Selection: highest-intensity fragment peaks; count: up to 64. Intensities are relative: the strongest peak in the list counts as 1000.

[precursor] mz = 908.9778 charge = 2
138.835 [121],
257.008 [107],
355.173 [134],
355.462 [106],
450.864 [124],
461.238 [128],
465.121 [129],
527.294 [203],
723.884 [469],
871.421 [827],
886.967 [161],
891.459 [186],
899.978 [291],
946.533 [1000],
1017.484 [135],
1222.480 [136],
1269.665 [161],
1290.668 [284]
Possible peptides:
1. VVGDRGTADATILSANTR [0.90]
Precursor mass error: -1.6 ppm; Share of listed intensity explained: 72%; Bond coverage: 5 of 17; Neutral mass: 1815.941 Da; Stretches of unproven order: V1-D4, G6-D9, A10-L13, A15-R18
Fragment matches: 461.238 is y4; 527.294 is b5; 723.884 is y14++; 871.421 is b9; 899.978 is precursor-H2O++; 946.533 is y9; 1269.665 is b13; 1290.668 is y13

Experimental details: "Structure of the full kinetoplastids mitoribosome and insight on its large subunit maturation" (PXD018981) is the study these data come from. Species in the dataset: Leishmania tarentolae and Trypanosoma cruzi cruzi. For digestion, trypsin was used. For these measurements the instrument was Q Exactive.